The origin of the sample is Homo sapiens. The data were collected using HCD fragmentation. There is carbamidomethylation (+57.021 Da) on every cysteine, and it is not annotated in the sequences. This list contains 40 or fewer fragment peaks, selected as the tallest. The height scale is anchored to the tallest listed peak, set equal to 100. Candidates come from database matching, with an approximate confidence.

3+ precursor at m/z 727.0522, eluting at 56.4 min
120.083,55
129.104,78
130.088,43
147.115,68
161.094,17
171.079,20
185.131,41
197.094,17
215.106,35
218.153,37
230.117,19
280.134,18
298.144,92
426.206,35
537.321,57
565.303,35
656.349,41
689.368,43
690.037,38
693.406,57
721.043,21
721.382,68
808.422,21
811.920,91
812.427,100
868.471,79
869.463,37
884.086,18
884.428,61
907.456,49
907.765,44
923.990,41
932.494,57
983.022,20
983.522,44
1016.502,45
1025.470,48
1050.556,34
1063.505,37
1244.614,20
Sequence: TLTKLGNTISSLFGGGTTPDAK
Confidence in the match: strong, 90%
Close rivals: -
Modifications: none
Elemental formula: C95H159N25O33
Calculated monoisotopic mass: 2178.1532 Da
Precursor error: -8.5 ppm
Measured neutral mass: 2178.135 Da
Fragment annotation:
ion	m/z
y1	147.115
y2	218.153
y17 2+	811.920
y18 2+	868.471
y19 2+	932.494
y20 2+	983.022
b19 2+	923.990
y1-H2O	129.104
y1-NH3	130.088
precursor-H2O 3+	721.043
precursor-NH3 3+	721.382
imm. F	120.083
y17 2+ isotope	812.427
y20 2+ isotope	983.522